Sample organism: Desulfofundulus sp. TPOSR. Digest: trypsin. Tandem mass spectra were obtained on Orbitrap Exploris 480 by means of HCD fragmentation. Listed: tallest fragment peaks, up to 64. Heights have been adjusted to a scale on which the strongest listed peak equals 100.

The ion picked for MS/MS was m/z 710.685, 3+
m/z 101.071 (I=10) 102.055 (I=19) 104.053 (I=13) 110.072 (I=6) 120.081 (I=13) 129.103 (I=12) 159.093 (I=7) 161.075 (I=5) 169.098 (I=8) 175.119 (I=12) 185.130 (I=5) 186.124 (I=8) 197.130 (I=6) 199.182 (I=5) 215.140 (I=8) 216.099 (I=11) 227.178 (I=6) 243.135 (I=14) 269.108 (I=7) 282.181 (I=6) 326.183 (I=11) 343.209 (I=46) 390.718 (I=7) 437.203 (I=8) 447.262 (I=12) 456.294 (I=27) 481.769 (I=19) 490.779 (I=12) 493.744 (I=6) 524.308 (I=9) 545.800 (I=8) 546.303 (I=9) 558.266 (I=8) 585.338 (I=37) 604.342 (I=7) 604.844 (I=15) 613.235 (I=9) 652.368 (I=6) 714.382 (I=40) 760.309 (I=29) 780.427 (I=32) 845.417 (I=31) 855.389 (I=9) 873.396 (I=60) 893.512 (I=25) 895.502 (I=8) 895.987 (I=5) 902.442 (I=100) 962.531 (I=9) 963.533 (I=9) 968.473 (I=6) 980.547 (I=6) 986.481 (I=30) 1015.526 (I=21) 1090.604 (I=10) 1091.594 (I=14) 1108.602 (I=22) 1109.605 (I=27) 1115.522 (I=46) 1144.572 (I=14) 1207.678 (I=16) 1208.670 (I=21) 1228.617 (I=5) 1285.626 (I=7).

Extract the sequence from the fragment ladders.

Precursor m/z 710.685 at 3+ works out to 2129.033 Da neutral mass.

Series: y; read from: C-terminus; start: water plus a proton (19.018):
y1 175.119: +156.101 = R
y3 343.209: +168.090 = perhaps A + P (order unknown)
y4 456.294: +113.085 = L/I
y5 585.338: +129.044 = E
y6 714.382: +129.044 = E
y7 845.417: +131.035 = M
y8 902.442: +57.025 = G
y9 1015.526: +113.084 = L/I
y10 1144.572: +129.046 = E
Gap from the last y ion to MH+: 985.47 = a gap, left open

The b series goes from the N-terminus, and its starting value is a proton (1.007):
b2 269.108: +268.101 = perhaps H + M (order unknown)
b? 613.235: +344.127 = a gap, left open
b? 760.309: +147.074 = F
b? 873.396: +113.087 = L/I
b? 986.481: +113.085 = L/I
b? 1115.522: +129.041 = E
b? 1228.617: +113.095 = L/I
b? 1285.626: +57.009 = G

That gives {268.101}{344.127}FLLELGMEEL{168.090}R; these steps do not settle the rest. Read L as L or I.

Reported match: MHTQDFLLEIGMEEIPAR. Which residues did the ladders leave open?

268.101: MH, 268.099 by calculation
344.127: TQD, 344.133 by calculation
168.090: PA, 168.090 by calculation
Peptide mass: 2129.029 Da (calculated).

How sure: 0.99
What each peak is: y1 = 175.119 | y3 = 343.209 | y4 = 456.294 | y5 = 585.338 | y6 = 714.382 | y7 = 845.417 | y8 = 902.442 | y9 = 1015.526 | y10 = 1144.572 | b2 = 269.108 | b5 = 613.235 | b6 = 760.309 | b7 = 873.396 | b7²⁺ = 437.203 | b8 = 986.481 | b8²⁺ = 493.744 | b9 = 1115.522 | b9²⁺ = 558.266 | b10 = 1228.617 | b11 = 1285.626 | y3-NH3 = 326.183 | b7-H2O = 855.389 | b8-H2O = 968.473 | int. PA = 169.098 | int. LL-CO = 199.182 | int. LE-CO = 215.140 | int. LL = 227.178 | int. LE = 243.135 | int. IPA = 282.181 | imm Q = 101.071 | imm E = 102.055 | imm M = 104.053 | imm H = 110.072 | imm F = 120.081